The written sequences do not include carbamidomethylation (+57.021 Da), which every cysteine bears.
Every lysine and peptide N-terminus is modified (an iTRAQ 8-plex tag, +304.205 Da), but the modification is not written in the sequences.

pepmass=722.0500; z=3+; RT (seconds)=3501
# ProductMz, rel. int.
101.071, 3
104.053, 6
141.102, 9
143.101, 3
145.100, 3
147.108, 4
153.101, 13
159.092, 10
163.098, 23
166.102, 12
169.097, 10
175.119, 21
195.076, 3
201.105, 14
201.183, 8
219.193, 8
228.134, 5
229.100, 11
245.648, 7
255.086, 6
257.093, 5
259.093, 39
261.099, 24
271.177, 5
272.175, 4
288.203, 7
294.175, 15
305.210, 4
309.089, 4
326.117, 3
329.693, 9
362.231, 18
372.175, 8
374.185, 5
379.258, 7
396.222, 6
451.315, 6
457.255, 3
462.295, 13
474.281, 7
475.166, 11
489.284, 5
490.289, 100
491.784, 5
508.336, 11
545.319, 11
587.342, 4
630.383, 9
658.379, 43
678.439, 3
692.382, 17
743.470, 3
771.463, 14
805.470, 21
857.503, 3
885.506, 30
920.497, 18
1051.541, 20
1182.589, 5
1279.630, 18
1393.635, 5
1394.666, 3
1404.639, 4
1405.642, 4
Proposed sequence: GQPAINPMMDIFAWIR (near certain)
Mods: only the fixed ones
Elemental formula: C92[13C]7H154N25[15N]O24S2
Monoisotopic mass: 2163.1276 Da
Share of listed intensity explained: 64%
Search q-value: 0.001
Order taken from the database: none
What each peak is:
175.119	y1
288.203	y2
474.281	y3
545.319	y4
692.382	y5
805.470	y6
920.497	y7
1051.541	y8
1182.589	y9
1279.630	y10
362.231	b1
490.289	b2
587.342	b3
658.379	b4
771.463	b5
885.506	b6
271.177	y2-NH3
457.255	y3-NH3
462.295	a2
630.383	a4
743.470	a5
141.102	PA-CO internal
169.097	PA internal
201.105	PM-CO internal
228.134	IN internal
229.100	PM internal
396.222	PAIN internal
475.166	PMMD internal
101.071	imm Q
104.053	imm M
159.092	imm W
305.210	tag ion

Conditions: Biological source: Prorocentrum donghaiense. The sample: material: cells; medium: K medium in filtered seawater (30 psu); itraq mix: 19, 22, 25 and 28 °C, two biological replicates each. Digestion of the proteins employed trypsin. Instrument = Q Exactive; fragmentation = HCD.